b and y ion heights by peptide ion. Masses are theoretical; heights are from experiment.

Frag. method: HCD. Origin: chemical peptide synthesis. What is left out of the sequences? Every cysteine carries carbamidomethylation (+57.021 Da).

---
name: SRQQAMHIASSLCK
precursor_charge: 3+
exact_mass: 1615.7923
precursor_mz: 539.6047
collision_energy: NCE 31
productMz: [147.113, 286.151, 307.143, 420.201, 458.239, 476.743, 500.258, 507.260, 512.261, 523.760, 555.777, 559.278, 571.295, 594.292, 599.293, 655.835, 665.329, 687.337, 702.335, 735.851, 778.413, 839.394, 915.472, 952.478]
rel_int: [120, 40, 230, 999, 170, 300, 20, 60, 230, 10, 100, 10, 180, 180, 110, 40, 629, 10, 549, 70, 310, 180, 80, 10]
ion: ["y1", "b5²⁺", "y2", "b7²⁺", "y8²⁺", "b8²⁺", "b4", "y4", "b9²⁺", "y9²⁺", "b10²⁺", "y10²⁺", "b5", "y5", "b11²⁺", "b12²⁺", "y6", "y12²⁺", "b6", "b13²⁺", "y7", "b7", "y8", "b8"]

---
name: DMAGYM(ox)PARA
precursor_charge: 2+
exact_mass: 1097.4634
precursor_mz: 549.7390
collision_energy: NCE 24
productMz: [246.156, 247.075, 281.144, 317.193, 318.112, 362.676, 375.133, 391.187, 414.246, 426.705, 492.225, 505.215, 538.197, 561.281, 685.232, 724.345, 781.366, 852.403]
rel_int: [50, 779, 50, 20, 340, 100, 180, 60, 829, 899, 70, 90, 110, 500, 140, 260, 999, 909]
ion: ["y2", "b2", "y5²⁺", "y3", "b3", "y6²⁺", "b4", "y7²⁺", "y4", "y8²⁺", "y9²⁺", "b9²⁺", "b5", "y5", "b6", "y6", "y7", "y8"]

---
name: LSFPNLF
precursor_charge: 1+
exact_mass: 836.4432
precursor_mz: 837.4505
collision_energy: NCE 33
productMz: [166.086, 201.123, 279.170, 393.213, 445.245, 490.266, 559.287, 637.334, 672.372]
rel_int: [30, 40, 100, 60, 40, 999, 70, 230, 80]
ion: ["y1", "b2", "y2", "y3", "b4", "y4", "b5", "y5", "b6"]

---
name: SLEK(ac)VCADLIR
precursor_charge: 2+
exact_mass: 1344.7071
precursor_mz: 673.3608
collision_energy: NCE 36
productMz: [175.119, 201.123, 288.203, 330.166, 374.195, 401.287, 500.271, 508.781, 516.314, 587.351, 599.340, 747.382, 846.450, 1016.556, 1145.598]
rel_int: [180, 230, 70, 50, 10, 290, 110, 20, 100, 200, 10, 999, 849, 350, 320]
ion: ["y1", "b2", "y2", "b3", "y6²⁺", "y3", "b4", "y8²⁺", "y4", "y5", "b5", "y6", "y7", "y8", "y9"]

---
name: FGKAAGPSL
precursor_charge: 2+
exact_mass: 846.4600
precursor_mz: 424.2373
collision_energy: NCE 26
productMz: [132.102, 205.097, 219.134, 266.648, 315.174, 316.187, 333.192, 358.690, 373.208, 404.229, 444.245, 475.266, 515.282, 532.288, 629.341, 643.377, 700.399, 716.373]
rel_int: [649, 140, 230, 20, 340, 210, 80, 320, 200, 120, 60, 290, 70, 999, 110, 280, 849, 779]
ion: ["y1", "b2", "y2", "b6²⁺", "b7²⁺", "y3", "b3", "b8²⁺", "y4", "b4", "y5", "b5", "y6", "b6", "b7", "y7", "y8", "b8"]

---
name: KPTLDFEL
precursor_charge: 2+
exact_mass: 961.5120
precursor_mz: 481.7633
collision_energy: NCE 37
productMz: [132.102, 226.155, 327.203, 440.287, 555.314, 702.382, 831.425]
rel_int: [999, 340, 60, 90, 500, 350, 130]
ion: ["y1", "b2", "b3", "b4", "b5", "b6", "b7"]

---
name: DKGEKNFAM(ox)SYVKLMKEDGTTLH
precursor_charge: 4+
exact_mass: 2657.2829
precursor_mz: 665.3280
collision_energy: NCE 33
productMz: [156.077, 244.129, 269.161, 301.151, 370.208, 410.203, 430.193, 445.722, 450.725, 471.256, 516.245, 519.240, 528.278, 558.288, 572.787, 636.834, 643.305, 672.331, 686.369, 743.706, 767.900, 772.347, 805.728, 811.416, 814.411, 819.400, 879.931, 884.934, 890.437, 900.442, 920.453, 1031.483, 1144.567]
rel_int: [999, 80, 100, 20, 40, 20, 50, 20, 40, 10, 20, 10, 80, 30, 30, 80, 70, 20, 40, 10, 20, 70, 30, 40, 20, 20, 10, 20, 20, 40, 20, 30, 20]
ion: ["y1", "b2", "y2", "b3", "y3", "b7²⁺", "b4", "b8²⁺", "y8²⁺", "y4", "y9²⁺", "b9²⁺", "y5", "b5", "y10²⁺", "y11²⁺", "y6", "b6", "y12²⁺", "y19³⁺", "y13²⁺", "y7", "y21³⁺", "y14²⁺", "b14²⁺", "b7", "b15²⁺", "y15²⁺", "b8", "y8", "y16²⁺", "y9", "y10"]